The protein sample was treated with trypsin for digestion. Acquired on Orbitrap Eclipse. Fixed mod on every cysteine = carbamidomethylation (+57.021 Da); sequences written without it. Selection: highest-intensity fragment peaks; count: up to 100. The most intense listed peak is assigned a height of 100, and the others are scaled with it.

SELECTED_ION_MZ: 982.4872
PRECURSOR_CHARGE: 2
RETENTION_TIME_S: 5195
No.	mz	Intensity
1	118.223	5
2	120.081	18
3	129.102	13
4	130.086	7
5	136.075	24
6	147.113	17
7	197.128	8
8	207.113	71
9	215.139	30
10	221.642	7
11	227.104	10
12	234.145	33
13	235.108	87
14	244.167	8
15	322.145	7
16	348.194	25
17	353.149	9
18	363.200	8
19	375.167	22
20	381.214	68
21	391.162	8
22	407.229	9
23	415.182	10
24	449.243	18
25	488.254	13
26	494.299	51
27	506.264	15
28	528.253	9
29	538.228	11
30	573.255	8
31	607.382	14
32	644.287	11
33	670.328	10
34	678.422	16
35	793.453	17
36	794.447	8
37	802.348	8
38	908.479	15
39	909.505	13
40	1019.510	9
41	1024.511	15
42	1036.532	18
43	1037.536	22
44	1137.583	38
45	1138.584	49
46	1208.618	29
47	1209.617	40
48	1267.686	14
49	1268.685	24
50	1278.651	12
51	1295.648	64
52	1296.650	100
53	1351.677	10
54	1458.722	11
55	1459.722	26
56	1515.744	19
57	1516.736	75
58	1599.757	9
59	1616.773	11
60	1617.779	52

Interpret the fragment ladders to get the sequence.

The neutral mass is 1962.960 Da for the 2+ precursor at m/z 982.4872.

y ladder, read from the C-terminal end, beginning with water plus a proton (19.018):
y1 147.113: +128.095 = K
y2 234.145: +87.032 = S
y3 381.214: +147.069 = F
y4 494.299: +113.085 = L/I
y5 607.382: +113.083 = L/I
y6 678.422: +71.040 = A
y7 793.453: +115.031 = D
y8 908.479: +115.026 = D
y9 1036.532: +128.053 = Q
y10 1137.583: +101.051 = T
y11 1208.618: +71.035 = A
y12 1295.648: +87.030 = S
y13 1458.722: +163.074 = Y
y14 1515.744: +57.022 = G
y15 1616.773: +101.029 = T
Whole peptide (MH+) minus the last y ion: 347.19 = a gap, not read here

b series, N-terminal end first, starting from the mass of a proton (1.007):
b2 235.108: +234.101 = tentatively A + Y, or F + S, or H + P, order unknown
b3 348.194: +113.086 = L/I
b4 449.243: +101.049 = T
b5 506.264: +57.021 = G

Result: <234.101>LTGYSATQDDALLFSK, incomplete where a mass is shown. L is written for L/I.

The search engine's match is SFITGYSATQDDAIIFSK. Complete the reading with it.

234.101 Da is SF, whose residues add up to 234.100.
Total: 1962.957 Da calculated, 1962.960 Da from the precursor.

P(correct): 0.99
Fragment assignments: 147.11 (y1 +K), 234.15 (y2 +S), 381.21 (y3 +F), 494.30 (y4 +I), 607.38 (y5 +I), 678.42 (y6 +A), 793.45 (y7 +D), 908.48 (y8 +D), 1036.53 (y9 +Q), 1137.58 (y10 +T), 1208.62 (y11 +A), 1295.65 (y12 +S), 1458.72 (y13 +Y), 1515.74 (y14 +G), 1616.77 (y15 +T), 235.11 (b2 +SF), 348.19 (b3 +I), 449.24 (b4 +T), 506.26 (b5 +G), 129.10 (y1-H2O), 130.09 (y1-NH3), 363.20 (y3-H2O), 1019.51 (y9-NH3), 1599.76 (y15-NH3), 488.25 (b5-H2O), 207.11 (a2), 197.13 (internal-IT-H2O), 215.14 (internal-IT), 415.18 (internal-DDAI), 120.08 (imm. F), 136.08 (imm. Y), 1037.54 (y9 M+1), 1138.58 (y10 M+1), 1209.62 (y11 M+1), 1296.65 (y12 M+1)